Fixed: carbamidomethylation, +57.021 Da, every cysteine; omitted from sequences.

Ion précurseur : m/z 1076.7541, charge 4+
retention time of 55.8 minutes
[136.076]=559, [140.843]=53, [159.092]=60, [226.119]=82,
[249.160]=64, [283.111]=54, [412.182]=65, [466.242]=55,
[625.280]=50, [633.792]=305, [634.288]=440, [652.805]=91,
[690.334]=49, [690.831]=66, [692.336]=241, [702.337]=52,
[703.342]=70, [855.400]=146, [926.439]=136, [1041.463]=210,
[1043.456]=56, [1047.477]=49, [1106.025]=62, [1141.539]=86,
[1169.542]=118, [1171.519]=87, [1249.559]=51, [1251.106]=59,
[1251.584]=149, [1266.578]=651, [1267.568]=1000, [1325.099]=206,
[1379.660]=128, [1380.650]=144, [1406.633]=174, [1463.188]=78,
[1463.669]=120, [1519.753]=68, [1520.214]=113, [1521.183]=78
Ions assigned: 466.242 y3 +YQR | 692.336 y5 +PE | 855.400 y6 +Y | 1041.463 y8 +GE | 1169.542 y9 +Q | 1266.578 y10 +P | 633.792 y10^2 | 1379.660 y11 +L | 690.334 y11^2 | 703.342 b6 | 1047.477 b10 | 652.805 b12^2 +WA | 702.337 b13^2 +V | 926.439 b16^2 +YER | 1106.025 b19^2 +PN[Deamidated]F | 1141.539 b20^2 +A | 1251.584 b22^2 +GY | 1325.099 b23^2 +M[Oxidation] | 1406.633 b24^2 +Y | 1463.188 b25^2 +I | 1249.559 y10-NH3 | 625.280 y10-NH3^2 | 226.119 int. PQ | 412.182 int. PQGE | 136.076 immonium Y | 159.092 immonium W | 634.288 y10^2 isotope | 690.831 y11^2 isotope
ID: CN[Deamidated]SIKVEGGTWAVYERPN[Deamidated]FAGYM[Oxidation]YILPQGEYPEYQR [0.85]
Modified residues: deamidation on N2, deamidation on N18 and oxidation on M23; Molecular formula: C195H279N47O60S2; Error: +4.8 ppm; Explained intensity: 70%; Bond coverage: 17 of 35; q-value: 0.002; Protein's organism: Homo sapiens; Residues whose order the peaks leave open: C1-V6, E7-T10, W11-A12, Y14-R16, P17-F19, G21-Y22, G29-E30, P32-E33, Y34-R36

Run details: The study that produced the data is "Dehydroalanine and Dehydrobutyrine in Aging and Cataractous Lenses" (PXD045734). The sample was sourced from Homo sapiens. Sample conditions: material: lens fiber cells; extract: urea-insoluble fraction; lens region: inner nucleus. Protease used: trypsin. The instrument was Q Exactive, and the fragmentation method was HCD.